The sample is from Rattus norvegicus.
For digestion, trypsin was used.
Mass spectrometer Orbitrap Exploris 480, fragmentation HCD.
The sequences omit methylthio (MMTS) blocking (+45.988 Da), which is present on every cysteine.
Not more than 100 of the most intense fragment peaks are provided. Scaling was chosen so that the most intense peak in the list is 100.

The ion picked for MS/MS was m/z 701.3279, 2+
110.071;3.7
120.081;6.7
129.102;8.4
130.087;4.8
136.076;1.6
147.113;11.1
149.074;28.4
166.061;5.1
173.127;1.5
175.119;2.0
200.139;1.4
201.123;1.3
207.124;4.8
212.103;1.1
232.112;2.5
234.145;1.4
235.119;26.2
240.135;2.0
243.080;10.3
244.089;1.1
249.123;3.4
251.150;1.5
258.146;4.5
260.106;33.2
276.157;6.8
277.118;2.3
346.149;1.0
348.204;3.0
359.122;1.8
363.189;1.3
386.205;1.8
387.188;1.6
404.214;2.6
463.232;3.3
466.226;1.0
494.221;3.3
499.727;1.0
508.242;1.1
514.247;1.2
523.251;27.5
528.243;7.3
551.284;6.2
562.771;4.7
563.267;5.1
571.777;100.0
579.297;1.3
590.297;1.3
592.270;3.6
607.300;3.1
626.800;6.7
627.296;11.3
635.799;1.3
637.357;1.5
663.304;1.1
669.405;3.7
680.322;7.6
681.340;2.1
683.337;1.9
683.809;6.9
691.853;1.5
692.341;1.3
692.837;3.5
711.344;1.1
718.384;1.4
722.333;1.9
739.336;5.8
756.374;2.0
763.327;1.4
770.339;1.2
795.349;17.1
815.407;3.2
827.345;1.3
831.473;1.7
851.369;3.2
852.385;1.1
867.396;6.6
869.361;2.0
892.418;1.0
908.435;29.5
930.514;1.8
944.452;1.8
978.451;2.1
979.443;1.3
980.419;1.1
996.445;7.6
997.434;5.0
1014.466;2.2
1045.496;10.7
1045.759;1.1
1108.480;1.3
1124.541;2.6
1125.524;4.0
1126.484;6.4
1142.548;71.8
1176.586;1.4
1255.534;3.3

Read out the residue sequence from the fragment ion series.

Neutral precursor mass: 1400.641 Da, from m/z 701.3279 at charge 2+.

The y series goes from the C-terminus, and its starting value is water plus a proton (19.018):
y1 147.113: +128.095 = K
y2 276.157: +129.044 = E
y3 404.214: +128.057 = Q
y4 551.284: +147.070 = F
y5 680.322: +129.038 = E
y6 795.349: +115.027 = D
y7 908.435: +113.086 = L/I
y8 1045.496: +137.061 = H
y9 1142.548: +97.052 = P
Step from the last y ion to MH+: 259.10 = tentatively M + Q, order unknown

Reading the b ions from the N-terminus, with a proton (1.007) as the start:
b2 260.106: +259.099 = tentatively M + Q, order unknown
b4 494.221: +234.115 = tentatively A + Y, or F + S, or H + P, order unknown
b5 607.300: +113.079 = L/I
b6 722.333: +115.033 = D
b7 851.369: +129.036 = E
b9 1126.484: +275.115 = tentatively F + Q, or K + M(+15.99), order unknown
b10 1255.534: +129.050 = E
What is left from the last b ion to MH+ less water: 128.10 = K

Putting the steps together: {259.099}PHLDEFQEK. This is not a full sequence. L stands for leucine or isoleucine, which have the same mass.

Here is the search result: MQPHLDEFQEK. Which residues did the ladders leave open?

MQ accounts for the 259.099 gap (calc. 259.099).
The peptide's calculated mass is 1400.639 Da.

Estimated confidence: 99%
Fragment annotation: 571.777 -> y9^2 | 1142.548 -> y9 | 260.106 -> b2 | 908.435 -> y7 | 523.251 -> y8^2 | 235.119 -> PH internal | 795.349 -> y6 | 627.296 -> y10-NH3^2 | 147.113 -> y1 | 1045.496 -> y8 | 243.080 -> b2-NH3 | 129.102 -> y1-H2O | 680.322 -> y5 | 276.157 -> y2 | 626.800 -> y10-H2O^2 | 120.081 -> immonium F | 1126.484 -> b9 | 551.284 -> y4 | 739.336 -> PHLDEF internal | 563.267 -> y9-NH3^2 | 130.087 -> y1-NH3 | 207.124 -> PH-CO internal | 562.771 -> y9-H2O^2 | 258.146 -> y2-H2O | 1125.524 -> y9-NH3 | 110.071 -> immonium H | 592.270 -> PHLDE internal | 249.123 -> EF-CO internal | 494.221 -> b4 | 463.232 -> PHLD internal | 1255.534 -> b10 | 851.369 -> b7 | 607.300 -> b5 | 348.204 -> PHL internal | 1124.541 -> y9-H2O | 404.214 -> y3 | 232.112 -> a2 | 277.118 -> EF internal | 722.333 -> b6 | 386.205 -> y3-H2O | 387.188 -> y3-NH3 | 251.150 -> HL internal | 635.799 -> y10^2 | 1108.480 -> b9-H2O | 514.247 -> y8-H2O^2 | 663.304 -> y5-NH3 | 980.419 -> b8-H2O | 499.727 -> b8^2 | 466.226 -> a4